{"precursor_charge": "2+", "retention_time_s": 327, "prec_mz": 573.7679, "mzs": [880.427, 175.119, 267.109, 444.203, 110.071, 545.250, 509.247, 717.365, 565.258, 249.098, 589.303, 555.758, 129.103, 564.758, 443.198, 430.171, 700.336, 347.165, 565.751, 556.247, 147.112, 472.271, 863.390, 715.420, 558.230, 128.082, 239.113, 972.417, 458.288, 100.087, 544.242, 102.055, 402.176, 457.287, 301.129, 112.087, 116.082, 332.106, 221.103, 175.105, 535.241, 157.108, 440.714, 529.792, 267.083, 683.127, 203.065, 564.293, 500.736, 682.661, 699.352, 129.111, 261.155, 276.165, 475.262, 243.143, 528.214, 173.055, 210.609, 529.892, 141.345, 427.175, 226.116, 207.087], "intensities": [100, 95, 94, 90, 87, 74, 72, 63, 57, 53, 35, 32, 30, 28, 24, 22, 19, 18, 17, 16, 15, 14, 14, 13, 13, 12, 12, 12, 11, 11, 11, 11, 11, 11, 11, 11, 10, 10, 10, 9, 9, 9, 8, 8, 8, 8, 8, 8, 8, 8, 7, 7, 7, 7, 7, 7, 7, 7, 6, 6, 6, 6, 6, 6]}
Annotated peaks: 175.119 y1+ +R; 347.165 y3+ +GD; 475.262 y4+ +K; 589.303 y5+ +N; 717.365 y6+ +Q; 880.427 y7+ +Y; 440.714 y7++; 509.247 y8++ +H; 267.109 b2+ +(ac)-SH; 430.171 b3+ +Y; 558.230 b4+ +Q; 972.417 b8+; 157.108 y1-H2O+; 699.352 y6-H2O+; 700.336 y6-NH3+; 500.736 y8-NH3++; 249.098 b2-H2O+; 102.055 a1+; 239.113 a2+; 402.176 a3+; 564.758 prec-H2O++; 565.258 prec-NH3++; 173.055 int(GD); 243.143 int(NK); 301.129 int(HY); 110.071 imm. H; 112.087 imm. R-NH3
Likeliest peptide: (ac)-SHYQNKGDR
Confidence: very high
Competing matches: none
Modifications: acetylation on the N-terminus
Formula: C47H71N17O17
Theoretical neutral mass: 1145.5214 Da
Error: -0.1 ppm
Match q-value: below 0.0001
Observed mass: 1145.521 Da
Order taken from the database: G7-D8

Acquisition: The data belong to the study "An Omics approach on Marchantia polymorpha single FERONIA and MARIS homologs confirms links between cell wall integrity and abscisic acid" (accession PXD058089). Species: Marchantia polymorpha. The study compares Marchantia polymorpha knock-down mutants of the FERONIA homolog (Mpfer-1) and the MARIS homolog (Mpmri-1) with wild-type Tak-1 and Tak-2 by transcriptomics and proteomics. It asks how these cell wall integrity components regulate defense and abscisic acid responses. Proteins were digested with trypsin. Which instrument and fragmentation? Q Exactive Plus and HCD.